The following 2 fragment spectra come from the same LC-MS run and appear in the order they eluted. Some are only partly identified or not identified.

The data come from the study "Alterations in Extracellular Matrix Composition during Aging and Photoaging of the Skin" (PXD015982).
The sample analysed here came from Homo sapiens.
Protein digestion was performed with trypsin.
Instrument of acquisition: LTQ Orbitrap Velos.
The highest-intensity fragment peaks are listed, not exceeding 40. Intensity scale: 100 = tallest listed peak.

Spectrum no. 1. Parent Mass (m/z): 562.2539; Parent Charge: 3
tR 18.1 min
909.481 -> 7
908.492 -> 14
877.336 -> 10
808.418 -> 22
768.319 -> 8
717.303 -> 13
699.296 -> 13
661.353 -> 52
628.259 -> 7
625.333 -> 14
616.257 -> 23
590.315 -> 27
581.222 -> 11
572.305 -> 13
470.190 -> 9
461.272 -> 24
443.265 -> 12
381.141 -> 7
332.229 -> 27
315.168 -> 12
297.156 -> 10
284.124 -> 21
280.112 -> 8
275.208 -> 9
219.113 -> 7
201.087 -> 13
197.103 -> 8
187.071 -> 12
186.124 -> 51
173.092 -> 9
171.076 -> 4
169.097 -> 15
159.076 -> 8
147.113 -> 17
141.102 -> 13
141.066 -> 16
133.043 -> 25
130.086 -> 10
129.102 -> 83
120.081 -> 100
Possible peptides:
1) ADDK[+57.0215]ETC[+57.0215]FAEEGKK [0.65]
2) [+57.0215]-ADDKETC[+57.0215]FAEEGKK [0.05]
What each peak is, taking the likeliest candidate: imm F = 120.081; y1-18 = 129.102; y1-17 = 130.086; imm C(cam) = 133.043; y1 = 147.113; a2 = 159.076; internal-AE-28 = 173.092; internal-GK = 186.124; b2 = 187.071; internal-AE = 201.087; internal-FA = 219.113; y2 = 275.208; internal-K[+57.0215]E-18 = 297.156; internal-K[+57.0215]E = 315.168; y3 = 332.229; y4-18 = 443.265; y4 = 461.272; b4-17 = 470.190; y5-18 = 572.305; y5 = 590.315; b5 = 616.257; y6 = 661.353; b6-18 = 699.296; b6 = 717.303; y7 = 808.418; b7 = 877.336

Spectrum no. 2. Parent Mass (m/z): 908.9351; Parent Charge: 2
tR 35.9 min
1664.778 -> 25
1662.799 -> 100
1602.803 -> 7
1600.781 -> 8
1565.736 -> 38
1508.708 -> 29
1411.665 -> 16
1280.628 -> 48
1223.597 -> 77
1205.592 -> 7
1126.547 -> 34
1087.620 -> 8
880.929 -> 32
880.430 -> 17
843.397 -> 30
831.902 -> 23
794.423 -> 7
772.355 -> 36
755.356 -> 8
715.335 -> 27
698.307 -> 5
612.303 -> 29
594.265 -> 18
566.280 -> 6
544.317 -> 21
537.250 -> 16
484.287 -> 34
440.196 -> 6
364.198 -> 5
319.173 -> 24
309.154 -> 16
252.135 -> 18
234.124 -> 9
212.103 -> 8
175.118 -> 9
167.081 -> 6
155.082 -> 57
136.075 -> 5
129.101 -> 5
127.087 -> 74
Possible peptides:
1) GPPGPMGPP[+15.9949]GLAGPP[+15.9949]GESGR [0.70]
What each peak is: a2 = 127.087; b2 = 155.082; y1 = 175.118; b3-18 = 234.124; b3 = 252.135; b4 = 309.154; y3 = 319.173; internal-PGPMG = 440.196; b6 = 537.250; b7 = 594.265; y13^2+ = 612.303; y7-17 = 698.307; y7 = 715.335; y8 = 772.355; y18^2+ = 831.902; y9 = 843.397; y19^2+ = 880.430; y19^2+ isotope = 880.929; y12 = 1126.547; y13-18 = 1205.592; y13 = 1223.597; y14 = 1280.628; y15 = 1411.665; y16 = 1508.708; y17 = 1565.736; y18 = 1662.799